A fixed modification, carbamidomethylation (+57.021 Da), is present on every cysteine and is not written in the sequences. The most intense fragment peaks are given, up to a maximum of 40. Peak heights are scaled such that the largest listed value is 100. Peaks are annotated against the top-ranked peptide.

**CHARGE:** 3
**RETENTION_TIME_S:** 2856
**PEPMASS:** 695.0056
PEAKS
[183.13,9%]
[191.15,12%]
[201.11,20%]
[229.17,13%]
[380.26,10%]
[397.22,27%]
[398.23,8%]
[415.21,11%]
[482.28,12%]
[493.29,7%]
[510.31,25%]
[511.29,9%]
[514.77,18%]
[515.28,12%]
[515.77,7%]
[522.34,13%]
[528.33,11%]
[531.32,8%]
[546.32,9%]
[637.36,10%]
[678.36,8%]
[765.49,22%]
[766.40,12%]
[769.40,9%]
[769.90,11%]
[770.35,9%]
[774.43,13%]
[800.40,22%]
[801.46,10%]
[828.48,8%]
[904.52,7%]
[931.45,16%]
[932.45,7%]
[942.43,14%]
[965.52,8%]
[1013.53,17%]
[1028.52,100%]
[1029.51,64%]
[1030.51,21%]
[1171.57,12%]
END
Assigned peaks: 522.34 y4, 637.36 y5 +D, 800.40 y6 +Y, 931.45 y7 +M, 1028.52 y8 +P, 514.77 y8^2+, 769.40 y14^2+, 229.17 b2 +EV, 546.32 b5 +FGL, 828.48 b9, 942.43 b10 +N, 201.11 a2, 415.21 b4-18 or b9^2+, 528.33 b5-18 or b11^2+, 801.46 y6 iso1, 932.45 y7 iso1, 1029.51 y8 iso1
Sequence: EVFGLPGGANLPMYDEFAR [very high, 99%]
Mods: none
Chemical formula: C95H139N23O28S
Precursor mass error: +3.3 ppm
Explained intensity: 55%
Bond coverage: 9 of 18
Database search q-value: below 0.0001
From protein: Acetolactate synthase (Nmar_1072, A9A4J0)
Position in protein: 24-42
Protein's organism: Nitrosopumilus maritimus
Precursor neutral mass: 2081.995 Da

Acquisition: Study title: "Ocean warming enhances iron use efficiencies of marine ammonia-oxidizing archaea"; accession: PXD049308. Species sampled: Nitrosopumilus maritimus SCM1. Recorded for this sample: strain: SCM1; material: whole cells; medium: trace metal clean medium with 1 mM ammonia. Digestion: trypsin. The instrument used was Orbitrap Fusion. Fragments were measured at unit resolution, so match them within 0.5 m/z.